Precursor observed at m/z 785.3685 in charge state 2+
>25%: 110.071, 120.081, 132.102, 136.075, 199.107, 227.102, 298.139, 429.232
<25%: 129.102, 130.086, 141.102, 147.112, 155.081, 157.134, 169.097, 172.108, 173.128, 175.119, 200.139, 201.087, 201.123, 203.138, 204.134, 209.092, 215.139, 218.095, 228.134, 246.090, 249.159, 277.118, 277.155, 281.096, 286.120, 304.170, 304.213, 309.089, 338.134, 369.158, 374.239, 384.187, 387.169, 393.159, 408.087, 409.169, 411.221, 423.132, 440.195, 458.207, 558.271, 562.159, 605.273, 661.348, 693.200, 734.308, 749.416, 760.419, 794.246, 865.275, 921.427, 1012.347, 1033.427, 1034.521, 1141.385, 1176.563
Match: C(cm)FNILC(cm)VGETGLGK (possible, 50%); C(cm)FNILC(cm)VGETGIGK (possible, 50%)
The I/L forms fit the peaks equally well.
Matched peaks (best match): 147.112 [y1]; 204.134 [y2]; 374.239 [y4]; 661.348 [y7]; 760.419 [y8]; 921.427 [y9]; 1034.521 [y10]; 309.089 [b2]; 423.132 [b3]; 129.102 [y1-H2O]; 130.086 [y1-NH3]; 281.096 [a2]; 120.081 [imm. F]

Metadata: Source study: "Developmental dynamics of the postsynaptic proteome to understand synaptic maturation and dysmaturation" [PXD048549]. The study's record names Callithrix jacchus and Mus musculus. Experimental condition: health: normal; time: adult; extract: postsynaptic density fraction. The enzyme used for digestion was trypsin. Instrument: Q Exactive HF-X, HCD.